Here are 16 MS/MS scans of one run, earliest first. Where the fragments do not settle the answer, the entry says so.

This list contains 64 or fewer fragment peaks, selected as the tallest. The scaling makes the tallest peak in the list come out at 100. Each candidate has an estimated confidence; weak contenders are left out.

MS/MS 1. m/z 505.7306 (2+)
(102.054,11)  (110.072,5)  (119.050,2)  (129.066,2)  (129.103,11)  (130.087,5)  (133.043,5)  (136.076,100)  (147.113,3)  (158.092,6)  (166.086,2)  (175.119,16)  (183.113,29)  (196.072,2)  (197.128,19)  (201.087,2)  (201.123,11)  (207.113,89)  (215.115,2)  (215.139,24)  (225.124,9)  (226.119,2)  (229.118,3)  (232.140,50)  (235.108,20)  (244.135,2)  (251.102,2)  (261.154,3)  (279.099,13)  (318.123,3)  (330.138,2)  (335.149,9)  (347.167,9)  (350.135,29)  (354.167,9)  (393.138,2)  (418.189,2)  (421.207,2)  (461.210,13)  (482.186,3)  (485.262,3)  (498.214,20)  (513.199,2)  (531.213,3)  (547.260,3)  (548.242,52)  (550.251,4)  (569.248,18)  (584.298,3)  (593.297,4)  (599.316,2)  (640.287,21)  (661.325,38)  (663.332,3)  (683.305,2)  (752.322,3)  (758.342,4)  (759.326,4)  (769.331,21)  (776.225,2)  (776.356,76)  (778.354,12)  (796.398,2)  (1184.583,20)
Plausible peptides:
#1 AYDLSNN[Deamidated]GR | very strong
Molecular formula: C41H63N13O17; Matched intensity: 67%; Backbone bonds with an ion: 7 of 8; Source protein: Cytosol aminopeptidase (S-Lap7, Q500X4); Protein's organism: Drosophila melanogaster; Measured neutral mass: 1009.447 Da
Peak identities: 175.119: y1, 232.140: y2, 347.167: y3, 461.210: y4, 548.242: y5, 661.325: y6, 776.356: y7, 235.108: b2, 350.135: b3, 550.251: b5, 158.092: y1-NH3, 215.115: y2-NH3, 330.138: y3-NH3, 531.213: y5-NH3, 758.342: y7-H2O, 759.326: y7-NH3, 207.113: a2, 183.113: int LS-H2O, 201.123: int LS, 229.118: int DL, 251.102: int YD-CO, 279.099: int YD, 136.076: imm(Y)

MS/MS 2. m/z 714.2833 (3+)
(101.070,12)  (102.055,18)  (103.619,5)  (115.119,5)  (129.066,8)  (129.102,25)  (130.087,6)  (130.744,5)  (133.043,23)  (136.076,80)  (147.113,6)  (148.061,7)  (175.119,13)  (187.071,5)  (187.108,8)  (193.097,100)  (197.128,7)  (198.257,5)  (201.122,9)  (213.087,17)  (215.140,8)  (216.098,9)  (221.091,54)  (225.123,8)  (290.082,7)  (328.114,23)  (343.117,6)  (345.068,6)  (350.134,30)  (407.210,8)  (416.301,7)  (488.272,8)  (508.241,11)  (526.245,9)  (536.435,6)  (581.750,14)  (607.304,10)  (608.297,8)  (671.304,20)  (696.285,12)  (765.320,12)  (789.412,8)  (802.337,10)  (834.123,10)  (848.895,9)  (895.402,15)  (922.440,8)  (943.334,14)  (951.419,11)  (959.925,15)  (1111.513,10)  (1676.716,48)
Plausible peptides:
#1 KFMC[Carbamidomethyl]ESC[Carbamidomethyl]PDDAQYDVM[Oxidation]K picked at isotope +1 | weak
#2 KFMC[Carbamidomethyl]ESC[Carbamidomethyl]PDDAQ[Deamidated]YDVM[Oxidation]K | weak
A deamidated peptide is hard to tell from a heavier isotope of the unmodified one.
Source protein: arginine kinase (Argk3, Q9VF23); Protein's organism: Drosophila melanogaster; Measured neutral mass: 2139.828 Da (M+1 peak)
Peak identities, taking the likeliest candidate: 147.113: y1, 508.241: y4, 671.304: y5, 407.210: b3, 696.285: b5, 943.334: b7, 129.102: y1-H2O, 130.087: y1-NH3, 607.304: y5-CH4SO, 328.114: int PDD, 101.070: imm(Q), 102.055: imm(E), 133.043: imm(C(cam)), 136.076: imm(Y)

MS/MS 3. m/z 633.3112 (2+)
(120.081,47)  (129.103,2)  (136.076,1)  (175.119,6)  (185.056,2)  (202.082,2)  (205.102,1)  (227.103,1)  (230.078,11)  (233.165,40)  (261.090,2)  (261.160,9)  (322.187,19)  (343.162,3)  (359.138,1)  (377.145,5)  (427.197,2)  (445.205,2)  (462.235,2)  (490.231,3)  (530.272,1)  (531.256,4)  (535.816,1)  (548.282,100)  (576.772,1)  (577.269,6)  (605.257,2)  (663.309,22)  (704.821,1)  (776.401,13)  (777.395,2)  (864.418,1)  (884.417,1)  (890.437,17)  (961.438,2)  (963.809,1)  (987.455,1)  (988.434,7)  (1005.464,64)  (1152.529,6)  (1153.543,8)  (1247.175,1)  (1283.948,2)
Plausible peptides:
#1 IFN[Deamidated]NIDPEFR | very strong
Molecular formula: C58H84N14O18; Matched intensity: 90%; Backbone bonds with an ion: 8 of 9; Source protein: Cytosol aminopeptidase (S-Lap4, Q95R35); Protein's organism: Drosophila melanogaster; Measured neutral mass: 1264.608 Da
Peak identities: 175.119: y1, 322.187: y2, 548.282: y4, 663.309: y5, 776.401: y6, 890.437: y7, 1005.464: y8, 1152.529: y9, 576.772: y9++, 261.160: b2, 490.231: b4, 530.272: y4-H2O, 531.256: y4-NH3, 987.455: y8-H2O, 988.434: y8-NH3, 233.165: a2, 462.235: a4, 202.082: int N[Deamidated]N-CO, 227.103: int PE, 230.078: int N[Deamidated]N, 343.162: int N[Deamidated]NI, 377.145: int FN[Deamidated]N, 120.081: imm(F)

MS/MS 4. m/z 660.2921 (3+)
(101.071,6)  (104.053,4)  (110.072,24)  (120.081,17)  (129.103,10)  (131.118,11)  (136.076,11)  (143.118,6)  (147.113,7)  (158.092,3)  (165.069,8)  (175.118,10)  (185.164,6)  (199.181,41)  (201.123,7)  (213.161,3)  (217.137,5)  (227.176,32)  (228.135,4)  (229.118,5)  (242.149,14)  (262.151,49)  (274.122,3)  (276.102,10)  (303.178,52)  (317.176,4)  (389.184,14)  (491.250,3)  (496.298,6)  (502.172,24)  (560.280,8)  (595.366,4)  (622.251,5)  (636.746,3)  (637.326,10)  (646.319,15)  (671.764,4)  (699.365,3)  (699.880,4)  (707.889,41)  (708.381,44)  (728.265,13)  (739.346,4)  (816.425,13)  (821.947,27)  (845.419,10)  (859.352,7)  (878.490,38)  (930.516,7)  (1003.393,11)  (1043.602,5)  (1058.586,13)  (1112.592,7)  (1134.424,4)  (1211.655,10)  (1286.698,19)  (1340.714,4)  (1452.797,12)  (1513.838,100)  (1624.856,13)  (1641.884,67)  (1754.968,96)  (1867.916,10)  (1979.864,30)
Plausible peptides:
#1 C[Pyro-carbamidomethyl]RSDPEFQMHAFIDSR | moderate
Measured neutral mass: 1977.854 Da
Peak identities: 175.118: y1, 262.151: y2, 637.326: y5, 845.419: y7, 739.346: y12++, 502.172: b4, 728.265: b6, 1003.393: b8, 1134.424: b9, 671.764: b11++, 859.352: b14++, 158.092: y1-NH3, 101.071: imm(Q), 104.053: imm(M), 110.072: imm(H), 120.081: imm(F)

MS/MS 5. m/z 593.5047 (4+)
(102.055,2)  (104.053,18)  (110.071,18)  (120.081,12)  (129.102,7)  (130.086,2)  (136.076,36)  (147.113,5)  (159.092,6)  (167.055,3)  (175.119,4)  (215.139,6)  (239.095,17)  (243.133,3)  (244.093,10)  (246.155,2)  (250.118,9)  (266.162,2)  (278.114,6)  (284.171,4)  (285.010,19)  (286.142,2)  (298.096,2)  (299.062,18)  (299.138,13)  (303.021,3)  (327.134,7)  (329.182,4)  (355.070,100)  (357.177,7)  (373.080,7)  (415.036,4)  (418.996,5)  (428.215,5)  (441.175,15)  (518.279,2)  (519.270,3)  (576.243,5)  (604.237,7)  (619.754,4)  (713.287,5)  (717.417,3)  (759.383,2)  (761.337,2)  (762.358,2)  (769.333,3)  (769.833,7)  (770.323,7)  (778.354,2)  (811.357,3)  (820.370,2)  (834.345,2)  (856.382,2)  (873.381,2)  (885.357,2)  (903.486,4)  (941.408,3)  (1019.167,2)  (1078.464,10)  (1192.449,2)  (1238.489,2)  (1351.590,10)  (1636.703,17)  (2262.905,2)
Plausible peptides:
#1 YYNYMN[Deamidated]GIIC[Carbamidomethyl]HYEMAYHK | strong
Molecular formula: C108H147N25O30S3; Matched intensity: 39%; Backbone bonds with an ion: 12 of 17; Source protein: Male fertility factor kl3 (kl-3, A8Y5B7); Protein's organism: Drosophila melanogaster; Measured neutral mass: 2369.990 Da
Peak identities: 147.113: y1, 284.171: y2, 518.279: y4, 778.354: y6, 941.408: y7, 1078.464: y8, 1238.489: y9, 619.754: y9++, 1351.590: y10, 1636.703: y13, 327.134: b2, 441.175: b3, 604.237: b4, 129.102: y1-H2O, 130.086: y1-NH3, 266.162: y2-H2O, 761.337: y6-NH3, 299.138: a2, 576.243: a4, 102.055: imm(E), 104.053: imm(M), 110.071: imm(H), 136.076: imm(Y)

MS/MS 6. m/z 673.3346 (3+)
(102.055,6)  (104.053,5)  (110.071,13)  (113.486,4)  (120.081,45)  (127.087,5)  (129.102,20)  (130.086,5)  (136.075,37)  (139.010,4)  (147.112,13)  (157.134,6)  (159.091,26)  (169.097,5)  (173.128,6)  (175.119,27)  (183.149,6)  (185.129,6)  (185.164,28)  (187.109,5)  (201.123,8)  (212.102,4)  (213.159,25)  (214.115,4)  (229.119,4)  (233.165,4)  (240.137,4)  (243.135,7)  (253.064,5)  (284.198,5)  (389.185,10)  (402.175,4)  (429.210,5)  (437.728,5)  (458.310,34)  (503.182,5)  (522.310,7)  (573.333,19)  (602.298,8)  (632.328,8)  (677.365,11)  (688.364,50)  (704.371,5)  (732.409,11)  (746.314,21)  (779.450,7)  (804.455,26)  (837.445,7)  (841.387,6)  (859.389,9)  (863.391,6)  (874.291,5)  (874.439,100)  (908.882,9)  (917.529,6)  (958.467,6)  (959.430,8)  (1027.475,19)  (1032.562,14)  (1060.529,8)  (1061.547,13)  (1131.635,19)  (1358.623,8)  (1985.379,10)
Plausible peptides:
#1 FTHDGTSIVSVWN[Deamidated]DGIIR | strong
Molecular formula: C90H136N24O29; Matched intensity: 57%; Backbone bonds with an ion: 8 of 17; Measured neutral mass: 2016.982 Da
Peak identities: 175.119: y1, 458.310: y4, 573.333: y5, 688.364: y6, 874.439: y7, 437.728: y7++, 1060.529: y9, 746.314: b7, 859.389: b8, 958.467: b9, 429.210: y7-NH3++, 841.387: b8-H2O, 1027.475: b10-H2O, 169.097: int VS-H2O, 173.128: int SI-CO, 185.164: int IV-CO, 187.109: int VS, 201.123: int SI, 213.159: int IV, 284.198: int GII, 110.071: imm(H), 120.081: imm(F), 159.091: imm(W)

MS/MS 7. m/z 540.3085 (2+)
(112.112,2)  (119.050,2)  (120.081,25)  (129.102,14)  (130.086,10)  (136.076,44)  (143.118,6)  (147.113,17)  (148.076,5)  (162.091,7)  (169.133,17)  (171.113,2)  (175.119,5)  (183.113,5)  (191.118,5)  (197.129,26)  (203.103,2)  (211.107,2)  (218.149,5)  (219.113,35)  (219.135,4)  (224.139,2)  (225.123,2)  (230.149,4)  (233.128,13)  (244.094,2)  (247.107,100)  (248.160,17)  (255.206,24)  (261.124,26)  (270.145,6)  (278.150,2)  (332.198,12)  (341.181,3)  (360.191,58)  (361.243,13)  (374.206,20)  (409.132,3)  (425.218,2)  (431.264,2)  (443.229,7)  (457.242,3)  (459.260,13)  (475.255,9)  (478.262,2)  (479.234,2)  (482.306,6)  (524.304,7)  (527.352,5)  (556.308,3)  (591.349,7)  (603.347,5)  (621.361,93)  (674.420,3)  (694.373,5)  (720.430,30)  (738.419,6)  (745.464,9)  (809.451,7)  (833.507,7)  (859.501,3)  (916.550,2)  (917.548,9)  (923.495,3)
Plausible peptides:
#1 [Delta:H(2)C(2)]-YGLVPYLTK | moderate
Measured neutral mass: 1078.602 Da
Peak identities: 147.113: y1, 248.160: y2, 361.243: y3, 524.304: y4, 621.361: y5, 720.430: y6, 833.507: y7, 247.107: b2, 360.191: b3, 459.260: b4, 556.308: b5, 129.102: y1-H2O, 130.086: y1-NH3, 230.149: y2-H2O, 603.347: y5-H2O, 162.091: a1, 219.113: a2, 332.198: a3, 431.264: a4, 143.118: int GL-CO, 169.133: int VP-CO, 171.113: int GL, 197.129: int VP, 233.128: int PY-CO, 261.124: int PY, 374.206: int PYL, 475.255: int PYLT, 136.076: imm(Y)

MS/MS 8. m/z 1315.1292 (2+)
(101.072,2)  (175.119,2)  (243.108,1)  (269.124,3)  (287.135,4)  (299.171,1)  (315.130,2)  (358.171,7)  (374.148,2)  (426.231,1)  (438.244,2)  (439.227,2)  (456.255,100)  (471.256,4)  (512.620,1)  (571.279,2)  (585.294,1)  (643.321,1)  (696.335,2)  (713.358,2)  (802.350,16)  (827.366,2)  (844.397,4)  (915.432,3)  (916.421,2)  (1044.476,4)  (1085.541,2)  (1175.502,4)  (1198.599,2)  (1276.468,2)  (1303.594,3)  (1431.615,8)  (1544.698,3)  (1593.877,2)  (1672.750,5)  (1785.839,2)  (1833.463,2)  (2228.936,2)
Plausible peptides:
#1 ASQAINQMLQLQQMEIC[Carbamidomethyl]ADPPSR | very strong
Molecular formula: C108H181N33O37S3; Matched intensity: 89%; Backbone bonds with an ion: 15 of 22; Source protein: Cytosol aminopeptidase (S-Lap2, Q9VSM7); Protein's organism: Drosophila melanogaster; Measured neutral mass: 2628.244 Da
Peak identities: 175.119: y1, 456.255: y4, 571.279: y5, 802.350: y7, 915.432: y8, 1044.476: y9, 1175.502: y10, 1431.615: y12, 1544.698: y13, 1785.839: y15, 287.135: b3, 358.171: b4, 471.256: b5, 585.294: b6, 713.358: b7, 844.397: b8, 1085.541: b10, 438.244: y4-H2O, 439.227: y4-NH3, 269.124: b3-H2O, 696.335: b7-NH3, 827.366: b8-NH3, 243.108: int NQ, 299.171: int AIN, 374.148: int NQM, 101.072: imm(Q)

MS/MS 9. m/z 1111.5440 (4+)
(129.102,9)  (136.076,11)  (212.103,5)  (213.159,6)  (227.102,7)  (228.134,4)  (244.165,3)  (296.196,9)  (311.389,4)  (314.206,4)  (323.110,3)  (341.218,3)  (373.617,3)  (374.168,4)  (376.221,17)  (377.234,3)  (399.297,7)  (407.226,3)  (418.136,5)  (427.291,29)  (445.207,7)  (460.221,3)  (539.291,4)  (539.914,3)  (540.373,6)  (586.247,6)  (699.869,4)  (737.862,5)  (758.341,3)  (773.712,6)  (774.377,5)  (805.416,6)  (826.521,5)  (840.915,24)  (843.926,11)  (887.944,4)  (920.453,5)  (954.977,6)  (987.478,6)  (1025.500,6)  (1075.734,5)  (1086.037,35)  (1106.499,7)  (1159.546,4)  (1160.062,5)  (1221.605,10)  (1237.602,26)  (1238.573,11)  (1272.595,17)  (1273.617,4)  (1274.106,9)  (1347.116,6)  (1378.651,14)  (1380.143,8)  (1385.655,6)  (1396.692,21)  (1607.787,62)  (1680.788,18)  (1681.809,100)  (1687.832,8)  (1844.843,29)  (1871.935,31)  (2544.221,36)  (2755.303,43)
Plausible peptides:
#1 INLKPFISVC[Carbamidomethyl]EQQEPDPEFPTTPM[Oxidation]PNPEEGKTSLDLSIK picked at isotope +1 | very weak
#2 INLKPFISVC[Carbamidomethyl]EQ[Deamidated]QEPDPEFPTTPM[Oxidation]PNPEEGKTSLDLSIK | very weak
#3 INLKPFISVC[Carbamidomethyl]EQQ[Deamidated]EPDPEFPTTPM[Oxidation]PNPEEGKTSLDLSIK | very weak
A deamidated peptide is hard to tell from a heavier isotope of the unmodified one.
Measured neutral mass: 4442.147 Da (M+1 peak)
Peak identities, taking the likeliest candidate: 887.944: y16++, 1871.935: y17, 1086.037: y20++, 2544.221: y23, 1378.651: y25++, 228.134: b2, 341.218: b3, 826.521: b7, 843.926: b14++, 129.102: y1-H2O, 699.869: y13-H2O++, 805.416: y15-H2O++

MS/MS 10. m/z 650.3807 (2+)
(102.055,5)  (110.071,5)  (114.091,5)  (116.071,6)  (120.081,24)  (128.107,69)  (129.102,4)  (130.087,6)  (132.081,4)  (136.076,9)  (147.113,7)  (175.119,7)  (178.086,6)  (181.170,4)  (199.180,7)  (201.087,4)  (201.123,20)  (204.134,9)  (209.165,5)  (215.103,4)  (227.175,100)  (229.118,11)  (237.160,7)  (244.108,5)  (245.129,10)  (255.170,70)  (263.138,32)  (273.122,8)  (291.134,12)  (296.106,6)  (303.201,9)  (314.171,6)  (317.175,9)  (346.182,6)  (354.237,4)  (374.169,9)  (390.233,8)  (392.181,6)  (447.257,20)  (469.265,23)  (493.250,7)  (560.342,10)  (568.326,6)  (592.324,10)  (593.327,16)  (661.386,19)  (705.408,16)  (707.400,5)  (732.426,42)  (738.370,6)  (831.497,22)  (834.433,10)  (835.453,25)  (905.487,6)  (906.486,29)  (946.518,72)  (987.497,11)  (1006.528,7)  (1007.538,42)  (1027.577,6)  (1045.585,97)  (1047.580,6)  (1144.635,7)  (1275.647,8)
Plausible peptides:
#1 [Acetyl]-LVVDVATLGSGVK | moderate
Measured neutral mass: 1298.747 Da
Peak identities: 147.113: y1, 303.201: y3, 390.233: y4, 447.257: y5, 560.342: y6, 661.386: y7, 732.426: y8, 831.497: y9, 946.518: y10, 1045.585: y11, 255.170: b2, 354.237: b3, 469.265: b4, 568.326: b5, 129.102: y1-H2O, 130.087: y1-NH3, 1027.577: y11-H2O, 237.160: b2-H2O, 128.107: a1, 227.175: a2, 215.103: int VD, 314.171: int VVD

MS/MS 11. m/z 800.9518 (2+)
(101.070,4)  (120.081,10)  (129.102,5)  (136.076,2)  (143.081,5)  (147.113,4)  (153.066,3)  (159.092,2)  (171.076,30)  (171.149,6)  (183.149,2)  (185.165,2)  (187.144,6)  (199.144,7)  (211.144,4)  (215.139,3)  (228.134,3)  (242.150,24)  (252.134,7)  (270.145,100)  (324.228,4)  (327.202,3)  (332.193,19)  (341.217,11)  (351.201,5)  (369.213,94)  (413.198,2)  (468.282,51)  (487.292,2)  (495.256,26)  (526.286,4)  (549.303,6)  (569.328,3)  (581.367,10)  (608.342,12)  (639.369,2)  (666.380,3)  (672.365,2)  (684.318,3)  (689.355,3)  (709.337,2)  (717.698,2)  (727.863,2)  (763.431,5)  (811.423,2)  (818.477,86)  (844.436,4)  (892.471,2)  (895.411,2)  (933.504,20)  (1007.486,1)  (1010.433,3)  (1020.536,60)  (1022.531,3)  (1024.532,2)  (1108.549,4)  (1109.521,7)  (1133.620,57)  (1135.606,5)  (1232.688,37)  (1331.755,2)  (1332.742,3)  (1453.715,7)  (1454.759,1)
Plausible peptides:
#1 [Acetyl]-AGVVVLSDPLLYGQK | strong
Molecular formula: C74H121N17O22; Matched intensity: 87%; Backbone bonds with an ion: 11 of 14; Source protein: Cytosol aminopeptidase (S-Lap7, Q500X4); Protein's organism: Drosophila melanogaster; Measured neutral mass: 1599.889 Da
Peak identities: 147.113: y1, 332.193: y3, 495.256: y4, 608.342: y5, 818.477: y7, 933.504: y8, 1020.536: y9, 1133.620: y10, 1232.688: y11, 1331.755: y12, 666.380: y12++, 171.076: b2, 270.145: b3, 369.213: b4, 468.282: b5, 581.367: b6, 129.102: y1-H2O, 153.066: b2-H2O, 252.134: b3-H2O, 351.201: b4-H2O, 143.081: a2, 242.150: a3, 341.217: a4, 171.149: int VV-CO, 183.149: int PL-CO, 199.144: int VV, 211.144: int PL, 324.228: int PLL, 487.292: int PLLY, 101.070: imm(Q), 136.076: imm(Y)

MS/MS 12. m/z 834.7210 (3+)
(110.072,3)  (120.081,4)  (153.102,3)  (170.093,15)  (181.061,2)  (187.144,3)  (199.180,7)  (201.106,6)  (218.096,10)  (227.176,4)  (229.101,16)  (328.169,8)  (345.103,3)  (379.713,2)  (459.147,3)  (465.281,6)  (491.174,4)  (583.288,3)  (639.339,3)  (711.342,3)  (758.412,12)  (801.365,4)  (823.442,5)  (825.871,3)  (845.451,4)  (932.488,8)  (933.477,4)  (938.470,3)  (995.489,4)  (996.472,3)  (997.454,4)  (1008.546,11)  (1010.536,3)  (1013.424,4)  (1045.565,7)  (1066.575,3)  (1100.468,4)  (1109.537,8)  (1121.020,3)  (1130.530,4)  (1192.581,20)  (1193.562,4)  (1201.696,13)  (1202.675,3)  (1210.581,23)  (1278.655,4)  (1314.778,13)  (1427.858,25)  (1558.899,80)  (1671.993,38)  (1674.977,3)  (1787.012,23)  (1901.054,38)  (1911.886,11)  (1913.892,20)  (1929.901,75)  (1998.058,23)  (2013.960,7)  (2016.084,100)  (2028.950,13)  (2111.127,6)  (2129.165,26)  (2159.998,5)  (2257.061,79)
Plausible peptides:
#1 NMPMVPTLELFESPDHEGW[Oxidation]TR | very weak
Measured neutral mass: 2501.141 Da
Peak identities: 801.365: y6, 1013.424: y8, 1100.468: y9, 1929.901: y16, 2028.950: y17, 2159.998: y18, 2257.061: y19, 1911.886: y16-H2O, 995.489: b9-H2O, 996.472: b9-NH3, 1109.537: b10-NH3, 218.096: a2, 328.169: int PMV, 110.072: imm(H), 120.081: imm(F)

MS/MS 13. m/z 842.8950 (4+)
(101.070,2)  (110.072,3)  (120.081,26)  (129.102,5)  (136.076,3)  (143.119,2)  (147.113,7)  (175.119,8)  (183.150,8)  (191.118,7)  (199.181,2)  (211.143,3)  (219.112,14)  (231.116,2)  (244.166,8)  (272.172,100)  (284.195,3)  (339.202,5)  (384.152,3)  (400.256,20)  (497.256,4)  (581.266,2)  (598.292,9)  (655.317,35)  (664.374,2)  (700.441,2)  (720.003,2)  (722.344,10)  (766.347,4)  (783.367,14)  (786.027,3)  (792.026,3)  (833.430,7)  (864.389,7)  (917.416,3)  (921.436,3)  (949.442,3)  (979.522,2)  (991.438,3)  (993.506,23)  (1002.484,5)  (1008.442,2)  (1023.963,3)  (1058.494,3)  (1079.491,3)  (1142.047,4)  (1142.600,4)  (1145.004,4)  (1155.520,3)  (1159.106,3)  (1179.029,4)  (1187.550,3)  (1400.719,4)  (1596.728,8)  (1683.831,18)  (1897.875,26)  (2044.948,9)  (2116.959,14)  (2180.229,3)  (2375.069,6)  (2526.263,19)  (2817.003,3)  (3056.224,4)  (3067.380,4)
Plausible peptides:
#1 FAVGDIM[Oxidation]LMHDHVNMLGFAGN[Deamidated]SPLQGPNDPR picked at isotope +1 | moderate
#2 FAVGDIM[Oxidation]LMHDHVNMLGFAGNSPLQGPNDPR picked at isotope +2 | very weak
A deamidated peptide is hard to tell from a heavier isotope of the unmodified one.
Measured neutral mass: 3367.551 Da (M+1 peak)
Peak identities, taking the likeliest candidate: 175.119: y1, 272.172: y2, 598.292: y5, 655.317: y6, 783.367: y7, 993.506: y9, 497.256: y9++, 1187.550: y22++, 792.026: y22+++, 219.112: b2, 1596.728: b14, 864.389: b15++, 1897.875: b17, 949.442: b17++, 2044.948: b18, 1058.494: b19++, 2375.069: b22, 581.266: y5-NH3, 766.347: y7-NH3, 1179.029: b22-H2O++, 191.118: a2, 183.150: int PL-CO, 211.143: int PL, 339.202: int PLQ, 384.152: int GPND, 101.070: imm(Q), 110.072: imm(H), 120.081: imm(F)

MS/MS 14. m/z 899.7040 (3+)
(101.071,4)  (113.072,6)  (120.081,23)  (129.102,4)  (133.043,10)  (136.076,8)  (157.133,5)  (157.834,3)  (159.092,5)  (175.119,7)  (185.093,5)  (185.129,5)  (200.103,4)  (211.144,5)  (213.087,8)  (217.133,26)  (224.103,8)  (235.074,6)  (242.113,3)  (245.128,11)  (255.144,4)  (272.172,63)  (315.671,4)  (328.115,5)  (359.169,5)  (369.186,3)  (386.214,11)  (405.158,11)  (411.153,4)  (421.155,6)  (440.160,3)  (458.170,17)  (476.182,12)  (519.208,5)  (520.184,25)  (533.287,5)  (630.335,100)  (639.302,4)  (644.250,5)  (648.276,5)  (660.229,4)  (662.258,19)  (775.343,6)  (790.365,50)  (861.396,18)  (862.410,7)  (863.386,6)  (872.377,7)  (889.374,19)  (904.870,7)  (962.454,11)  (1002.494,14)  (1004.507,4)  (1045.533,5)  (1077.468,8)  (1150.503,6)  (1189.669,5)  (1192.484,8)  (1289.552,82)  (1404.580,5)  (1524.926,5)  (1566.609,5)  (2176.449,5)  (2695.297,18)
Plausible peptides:
#1 [Acetyl]-AQSM[Oxidation]WLNPFC[Carbamidomethyl]DPDDTAC[Carbamidomethyl]PFNPR | strong
Molecular formula: C116H165N31O38S3; Matched intensity: 78%; Backbone bonds with an ion: 16 of 21; Measured neutral mass: 2696.090 Da
Peak identities: 175.119: y1, 272.172: y2, 386.214: y3, 533.287: y4, 630.335: y5, 315.671: y5++, 790.365: y6, 861.396: y7, 962.454: y8, 1077.468: y9, 1289.552: y11, 1404.580: y12, 904.870: y15++, 242.113: b2, 476.182: b4, 662.258: b5, 775.343: b6, 255.144: y2-NH3, 369.186: y3-NH3, 224.103: b2-H2O, 458.170: b4-H2O, 644.250: b5-H2O, 185.093: int DP-CO, 213.087: int DP, 217.133: int PF-CO, 235.074: int SM[Oxidation], 245.128: int PF, 328.115: int DPD, 359.169: int NPF, 405.158: int PFC[Carbamidomethyl], 421.155: int SM[Oxidation]W, 520.184: int PFC[Carbamidomethyl]D, 660.229: int PDDTAC[Carbamidomethyl], 101.071: imm(Q), 120.081: imm(F), 133.043: imm(C(cam)), 159.092: imm(W)

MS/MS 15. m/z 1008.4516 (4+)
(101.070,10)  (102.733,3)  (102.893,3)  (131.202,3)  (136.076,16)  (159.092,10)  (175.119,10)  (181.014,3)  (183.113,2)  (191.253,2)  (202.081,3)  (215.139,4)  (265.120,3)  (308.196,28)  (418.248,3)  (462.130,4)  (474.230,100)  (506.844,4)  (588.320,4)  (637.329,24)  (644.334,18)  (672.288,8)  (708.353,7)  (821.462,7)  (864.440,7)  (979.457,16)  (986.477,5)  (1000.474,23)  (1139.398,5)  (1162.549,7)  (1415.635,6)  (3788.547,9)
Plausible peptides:
#1 NSQPPIPSTDGVDPFEM[Oxidation]IC[Carbamidomethyl]DDAQIAEWNNQGLPSDR picked at isotope +1 | weak
#2 NSQPPIPSTDGVDPFEMIC[Carbamidomethyl]DDAQIAEW[Oxidation]NNQGLPSDR picked at isotope +1 | very weak
These differ only in where the modification sits.
Measured neutral mass: 4029.777 Da (M+1 peak)
Peak identities, taking the likeliest candidate: 175.119: y1, 474.230: y4, 644.334: y6, 1000.474: y9, 202.081: b2, 637.329: b6, 308.196: int PPI, 462.130: int C[Carbamidomethyl]DDA, 101.070: imm(Q), 159.092: imm(W)

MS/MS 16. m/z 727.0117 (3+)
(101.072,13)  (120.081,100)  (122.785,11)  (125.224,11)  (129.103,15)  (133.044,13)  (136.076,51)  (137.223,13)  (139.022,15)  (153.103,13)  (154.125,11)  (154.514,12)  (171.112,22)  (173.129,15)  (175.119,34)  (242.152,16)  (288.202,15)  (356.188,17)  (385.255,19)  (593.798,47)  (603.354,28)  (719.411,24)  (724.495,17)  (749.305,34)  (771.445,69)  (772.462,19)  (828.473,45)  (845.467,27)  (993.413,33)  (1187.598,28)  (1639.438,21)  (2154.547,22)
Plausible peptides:
#1 PAC[Carbamidomethyl]LC[Carbamidomethyl]FPFPTC[Carbamidomethyl]GPAAFPLR | strong
Molecular formula: C100H147N25O24S3; Matched intensity: 51%; Backbone bonds with an ion: 8 of 18; Measured neutral mass: 2178.013 Da
Peak identities: 175.119: y1, 288.202: y2, 385.255: y3, 603.354: y5, 771.445: y7, 828.473: y8, 593.798: y11++, 749.305: b6, 993.413: b8, 120.081: imm(F)

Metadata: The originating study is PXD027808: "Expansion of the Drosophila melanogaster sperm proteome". The sample was prepared from Drosophila melanogaster. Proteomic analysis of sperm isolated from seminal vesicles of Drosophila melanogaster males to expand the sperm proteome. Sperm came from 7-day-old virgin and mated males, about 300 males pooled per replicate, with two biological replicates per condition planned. Conditions of this sample: strain: w1118; material: sperm from seminal vesicles; time: 7 days old; medium: cornmeal medium. The digesting enzyme was trypsin. Spectra from Q Exactive.